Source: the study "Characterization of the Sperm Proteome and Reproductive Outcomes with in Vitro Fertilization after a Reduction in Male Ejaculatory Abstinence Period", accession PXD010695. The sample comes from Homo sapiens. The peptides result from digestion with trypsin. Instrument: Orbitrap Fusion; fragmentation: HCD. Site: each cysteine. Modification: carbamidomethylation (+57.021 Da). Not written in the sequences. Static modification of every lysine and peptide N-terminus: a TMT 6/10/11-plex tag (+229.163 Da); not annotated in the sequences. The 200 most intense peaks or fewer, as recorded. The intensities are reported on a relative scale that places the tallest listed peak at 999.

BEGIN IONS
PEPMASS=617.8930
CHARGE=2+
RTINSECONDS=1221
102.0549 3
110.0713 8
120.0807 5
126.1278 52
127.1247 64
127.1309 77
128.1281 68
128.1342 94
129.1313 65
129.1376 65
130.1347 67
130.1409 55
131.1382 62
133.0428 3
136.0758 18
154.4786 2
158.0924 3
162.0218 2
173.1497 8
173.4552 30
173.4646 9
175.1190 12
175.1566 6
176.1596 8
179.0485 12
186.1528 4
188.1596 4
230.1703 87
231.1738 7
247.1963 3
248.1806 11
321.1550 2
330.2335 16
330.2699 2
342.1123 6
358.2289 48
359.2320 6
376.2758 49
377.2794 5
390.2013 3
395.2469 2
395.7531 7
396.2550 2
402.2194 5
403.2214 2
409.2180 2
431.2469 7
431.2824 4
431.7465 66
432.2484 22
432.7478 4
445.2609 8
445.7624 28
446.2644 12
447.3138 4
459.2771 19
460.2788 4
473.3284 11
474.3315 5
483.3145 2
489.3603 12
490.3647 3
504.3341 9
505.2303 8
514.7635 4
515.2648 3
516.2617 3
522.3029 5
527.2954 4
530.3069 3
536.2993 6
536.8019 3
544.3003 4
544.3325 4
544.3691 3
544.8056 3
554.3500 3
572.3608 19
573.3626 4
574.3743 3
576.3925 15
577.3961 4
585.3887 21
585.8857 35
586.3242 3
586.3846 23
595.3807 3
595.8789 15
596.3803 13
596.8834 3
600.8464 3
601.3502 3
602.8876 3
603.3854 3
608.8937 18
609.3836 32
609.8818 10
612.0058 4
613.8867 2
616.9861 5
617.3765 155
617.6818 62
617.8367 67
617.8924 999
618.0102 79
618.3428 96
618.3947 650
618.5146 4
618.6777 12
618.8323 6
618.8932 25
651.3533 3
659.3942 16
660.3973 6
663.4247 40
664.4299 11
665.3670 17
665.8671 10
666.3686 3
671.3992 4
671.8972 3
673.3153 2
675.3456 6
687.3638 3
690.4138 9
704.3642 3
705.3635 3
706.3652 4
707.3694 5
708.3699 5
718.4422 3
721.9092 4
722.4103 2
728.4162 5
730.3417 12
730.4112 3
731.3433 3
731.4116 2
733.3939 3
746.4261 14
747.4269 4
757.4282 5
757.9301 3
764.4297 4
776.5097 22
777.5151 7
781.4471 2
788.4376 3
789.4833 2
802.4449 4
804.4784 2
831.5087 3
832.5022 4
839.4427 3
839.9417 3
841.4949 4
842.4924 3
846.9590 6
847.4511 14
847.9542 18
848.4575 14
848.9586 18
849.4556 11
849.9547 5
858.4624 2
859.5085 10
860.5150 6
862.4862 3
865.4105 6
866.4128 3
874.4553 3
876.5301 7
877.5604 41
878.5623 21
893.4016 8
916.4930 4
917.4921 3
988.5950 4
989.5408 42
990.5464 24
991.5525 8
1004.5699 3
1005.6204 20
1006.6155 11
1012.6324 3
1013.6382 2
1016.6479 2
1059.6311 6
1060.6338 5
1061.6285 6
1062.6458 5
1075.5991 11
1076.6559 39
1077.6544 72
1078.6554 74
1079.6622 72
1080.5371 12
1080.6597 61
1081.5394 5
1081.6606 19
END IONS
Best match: QTLSSLK
Probability: 0.99
Alternatives: nothing close
Molecular formula: C49[13C]8H101N11[15N]2O16
Theoretical neutral mass: 1233.7698 Da
Error: +1.3 ppm
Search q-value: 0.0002
From protein: N-acylneuraminate cytidylyltransferase (CMAS, Q8NFW8)
Protein's organism: Homo sapiens
Precursor neutral mass: 1233.771 Da
Explained peaks: 376.2758 y1, 489.3603 y2, 576.3925 y3, 663.4247 y4, 776.5097 y5, 877.5604 y6, 358.2289 b1, 459.2771 b2, 572.3608 b3, 659.3942 b4, 746.4261 b5, 859.5085 b6, 554.3500 b3-18, 728.4162 b5-18, 841.4949 b6-18, 330.2335 a1, 431.2824 a2, 544.3691 a3, 608.8937 p-18(2+), 609.3836 p-17(2+), 617.8924 p(2+), 230.1703 tag ion, 126.1278 reporter ion, 127.1247 reporter ion, 127.1309 reporter ion, 128.1281 reporter ion, 128.1342 reporter ion, 129.1313 reporter ion, 129.1376 reporter ion, 130.1347 reporter ion, 130.1409 reporter ion, 131.1382 reporter ion, 231.1738 tag ion iso1, 359.2320 b1 iso1, 377.2794 y1 iso1, 460.2788 b2 iso1, 490.3647 y2 iso1, 573.3626 b3 iso1, 577.3961 y3 iso1, 609.8818 p-17(2+) iso1, 618.3947 p(2+) iso1, 660.3973 b4 iso1, 664.4299 y4 iso1, 747.4269 b5 iso1, 777.5151 y5 iso1, 842.4924 b6-18 iso1, 860.5150 b6 iso1, 878.5623 y6 iso1